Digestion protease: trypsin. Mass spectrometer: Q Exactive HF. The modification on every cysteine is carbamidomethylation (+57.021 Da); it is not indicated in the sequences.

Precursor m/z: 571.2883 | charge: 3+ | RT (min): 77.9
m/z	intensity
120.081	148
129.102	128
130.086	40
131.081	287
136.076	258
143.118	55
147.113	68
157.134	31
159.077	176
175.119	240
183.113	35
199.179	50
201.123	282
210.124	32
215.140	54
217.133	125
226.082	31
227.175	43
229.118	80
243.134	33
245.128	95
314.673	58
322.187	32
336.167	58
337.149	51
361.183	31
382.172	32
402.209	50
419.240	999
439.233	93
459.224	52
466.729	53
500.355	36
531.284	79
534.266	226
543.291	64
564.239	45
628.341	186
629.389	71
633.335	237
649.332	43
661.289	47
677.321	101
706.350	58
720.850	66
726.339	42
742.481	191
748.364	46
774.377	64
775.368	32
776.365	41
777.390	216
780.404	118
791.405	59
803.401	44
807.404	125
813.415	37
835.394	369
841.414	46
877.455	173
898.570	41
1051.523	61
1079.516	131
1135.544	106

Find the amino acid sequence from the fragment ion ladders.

The neutral mass is 1710.843 Da for the 3+ precursor at m/z 571.2883.

Reading from the C-terminal end, the y series starts at water plus a proton (19.018):
y1 175.119: +156.101 = R
y2 322.187: +147.068 = F
y3 419.240: +97.053 = P
y4 534.266: +115.026 = D
y5 633.335: +99.069 = V
y6 780.404: +147.069 = F
y7 877.455: +97.051 = P
MH+ - last y ion: 834.40 = a gap of unknown composition

Take a proton (1.007) as the start and read the b series from the N-terminus:
b2 159.077: +158.070 = possibly A + S, or G + T
b(n) 543.291: +384.214 = a gap of unknown composition
b(n) 706.350: +163.059 = Y
b(n) 835.394: +129.044 = E
b(n) 1079.516: +244.122 = possibly F + P, or L/I + M

That gives {158.070}{384.214}YEPFVDPFR; these steps do not settle the rest.

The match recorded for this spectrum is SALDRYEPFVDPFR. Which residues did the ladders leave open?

- SA: calculated 158.069, observed 158.070
- LDR: calculated 384.212, observed 384.214
Whole peptide: calculated 1710.837 Da, measured 1710.843.

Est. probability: 0.99
Ions assigned:
120.081: imm(F)
131.081: a2
136.076: imm(Y)
159.077: b2
175.119: y1
201.123: int. LD-28
210.124: y3^2
217.133: int. PF-28
229.118: int. LD
245.128: int. PF
322.187: y2
402.209: y3-17
419.240: y3
439.233: y7^2
459.224: int. PFVD
466.729: b8^2
534.266: y4
543.291: b5
564.239: int. DRYE
633.335: y5
706.350: b6
720.850: y11^2
777.390: y12^2
780.404: y6
807.404: a7
835.394: b7
877.455: y7
1051.523: a9
1079.516: b9